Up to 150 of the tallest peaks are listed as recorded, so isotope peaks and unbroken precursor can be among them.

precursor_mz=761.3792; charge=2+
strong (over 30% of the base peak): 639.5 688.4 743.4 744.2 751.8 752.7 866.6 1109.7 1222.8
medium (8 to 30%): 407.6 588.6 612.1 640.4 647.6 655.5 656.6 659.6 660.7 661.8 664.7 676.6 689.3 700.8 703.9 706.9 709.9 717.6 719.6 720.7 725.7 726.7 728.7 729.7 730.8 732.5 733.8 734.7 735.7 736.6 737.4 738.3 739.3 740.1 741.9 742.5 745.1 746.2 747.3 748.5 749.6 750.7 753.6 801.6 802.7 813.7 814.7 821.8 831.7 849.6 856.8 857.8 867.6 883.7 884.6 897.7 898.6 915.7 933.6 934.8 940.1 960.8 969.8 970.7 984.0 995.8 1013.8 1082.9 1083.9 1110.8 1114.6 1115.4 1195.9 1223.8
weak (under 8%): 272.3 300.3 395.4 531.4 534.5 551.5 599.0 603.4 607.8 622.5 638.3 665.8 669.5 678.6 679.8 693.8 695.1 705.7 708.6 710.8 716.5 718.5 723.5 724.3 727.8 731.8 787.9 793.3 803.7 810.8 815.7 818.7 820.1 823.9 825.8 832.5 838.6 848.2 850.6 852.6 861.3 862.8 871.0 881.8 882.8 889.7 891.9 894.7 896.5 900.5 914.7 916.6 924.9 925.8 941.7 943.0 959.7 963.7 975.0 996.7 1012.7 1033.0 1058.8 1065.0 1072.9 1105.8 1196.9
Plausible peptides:
- WLLNENLPM[Oxidation]GYR, secure
Modified residues: oxidation on M9
Precursor error: -0.5 ppm
Cleavages seen: 5 of 11
Ion assignments: y5 639.5, y7 866.6, y9 1109.7, y10 1222.8, b7 883.7, y5 13C 640.4, y8 995.8, y10 13C 1223.8, y7 13C 867.6, y7-NH3 849.6, b5 656.6, y10++ 612.1, y9 13C 1110.8, b7 13C 884.6, b8-NH3 963.7, y8 13C 996.7, a2 272.3, y7-NH3 13C 850.6, y5-NH3 622.5

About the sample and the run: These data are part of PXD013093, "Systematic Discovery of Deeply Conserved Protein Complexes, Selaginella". Sample organism: Selaginella moellendorffii. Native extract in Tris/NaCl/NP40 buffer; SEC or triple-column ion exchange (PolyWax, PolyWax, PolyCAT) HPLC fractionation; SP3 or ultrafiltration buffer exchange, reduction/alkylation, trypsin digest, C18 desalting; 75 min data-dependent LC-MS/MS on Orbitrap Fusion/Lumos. Experimental condition: run type: fraction series; material: green tissue; extract: native protein extract, size exclusion chromatography; fraction: SEC fraction 23. Protein cleavage by trypsin. Spectrometer: Orbitrap Fusion Lumos. MS2 resolution: low (0.5 m/z tolerance).